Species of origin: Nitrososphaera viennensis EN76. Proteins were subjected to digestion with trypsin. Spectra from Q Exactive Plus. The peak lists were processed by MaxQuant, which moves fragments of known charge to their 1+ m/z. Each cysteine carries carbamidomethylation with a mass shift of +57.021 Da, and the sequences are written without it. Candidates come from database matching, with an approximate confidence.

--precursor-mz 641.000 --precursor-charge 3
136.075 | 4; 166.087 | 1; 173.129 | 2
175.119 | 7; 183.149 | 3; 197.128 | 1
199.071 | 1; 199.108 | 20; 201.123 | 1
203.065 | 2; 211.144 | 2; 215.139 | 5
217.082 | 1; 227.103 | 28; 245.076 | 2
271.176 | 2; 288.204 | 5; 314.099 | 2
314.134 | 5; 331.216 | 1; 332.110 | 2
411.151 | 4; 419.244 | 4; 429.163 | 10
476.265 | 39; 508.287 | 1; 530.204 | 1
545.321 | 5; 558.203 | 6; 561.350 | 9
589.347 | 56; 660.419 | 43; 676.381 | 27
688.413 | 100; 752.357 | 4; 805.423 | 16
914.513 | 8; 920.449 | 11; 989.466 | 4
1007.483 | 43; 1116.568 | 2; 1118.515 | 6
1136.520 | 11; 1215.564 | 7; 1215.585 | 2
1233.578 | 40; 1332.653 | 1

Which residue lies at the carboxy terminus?
R = arginine.

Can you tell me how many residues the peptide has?
17 residues in total.

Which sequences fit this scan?
  FRATLVPESDESLGMLR - 99%

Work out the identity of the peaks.
175.119 -> y1, 288.204 -> y2, 419.244 -> y3, 676.381 -> y6, 805.423 -> y7, 920.449 -> y8, 1007.483 -> y9, 1136.520 -> y10, 1233.578 -> y11, 476.265 -> b4, 589.347 -> b5, 688.413 -> b6, 914.513 -> b8, 1116.568 -> b10, 1332.653 -> b12, 271.176 -> y2-NH3, 989.466 -> y9-H2O, 1118.515 -> y10-H2O, 1215.564 -> y11-H2O, 561.350 -> a5, 660.419 -> a6, 173.129 -> SL-CO internal, 197.128 -> VP internal, 199.071 -> ES-H2O internal, 199.108 -> PE-CO internal, 201.123 -> SL internal, 203.065 -> SD internal, 215.139 -> TL internal, 217.082 -> ES internal, 227.103 -> PE internal, 245.076 -> DE internal, 314.099 -> ESD-H2O internal, 314.134 -> PES internal, 332.110 -> ESD internal, 429.163 -> PESD internal, 558.203 -> PESDE internal